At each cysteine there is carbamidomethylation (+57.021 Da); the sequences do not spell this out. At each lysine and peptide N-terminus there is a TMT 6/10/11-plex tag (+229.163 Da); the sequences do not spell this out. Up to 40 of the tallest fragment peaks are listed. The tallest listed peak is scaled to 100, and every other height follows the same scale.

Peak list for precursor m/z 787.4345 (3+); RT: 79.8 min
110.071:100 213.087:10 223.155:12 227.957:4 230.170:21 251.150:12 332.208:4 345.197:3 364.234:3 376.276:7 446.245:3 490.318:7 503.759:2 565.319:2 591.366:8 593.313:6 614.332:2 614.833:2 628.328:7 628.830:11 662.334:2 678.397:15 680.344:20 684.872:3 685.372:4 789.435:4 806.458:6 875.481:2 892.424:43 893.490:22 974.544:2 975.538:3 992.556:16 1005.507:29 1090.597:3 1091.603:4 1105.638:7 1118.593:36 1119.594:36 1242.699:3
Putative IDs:
* DTFSPDLLHLVSQSTNK: 99%
Modifications: only the fixed ones; Molecular formula: C99[13C]8H172N24[15N]2O33; Explained intensity: 95%; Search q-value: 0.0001; Measured neutral mass: 2359.282 Da
Assigned peaks:
110.071 100 Imm-H
213.087 10 PD internal
223.155 12 LH-CO internal
227.957 4 none
230.170 21 cleaved tag
251.150 12 LH internal
332.208 4 none
345.197 3 b1
364.234 3 LLH internal
376.276 7 y1
446.245 3 b2
490.318 7 y2
503.759 2 none
565.319 2 a3
591.366 8 y3
593.313 6 b3
614.332 2 none
614.833 2 none
628.328 7 b9²⁺
628.830 11 none
662.334 2 b4-H2O
678.397 15 y4
680.344 20 b4
684.872 3 b10²⁺
685.372 4 b10²⁺ M+1
789.435 4 y5-NH3
806.458 6 y5
875.481 2 y6-H2O
892.424 43 b6
893.490 22 y6
974.544 2 y7-H2O
975.538 3 y7-NH3
992.556 16 y7
1005.507 29 b7
1090.597 3 a8
1091.603 4 a8 M+1
1105.638 7 y8
1118.593 36 b8
1119.594 36 b8 M+1
1242.699 3 y9

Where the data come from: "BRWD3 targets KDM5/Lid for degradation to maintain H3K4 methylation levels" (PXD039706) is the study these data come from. The sample analysed here came from Drosophila melanogaster. Recorded for this sample: material: embryos; time: 18-24 h after egg laying; extract: anti-HA immunoprecipitation; mixed conditions: BRWD3-HA IP and Oregon-R control IP, 3 replicates each. Peptides were produced with trypsin as the protease. Data were collected with HCD fragmentation on Orbitrap Fusion.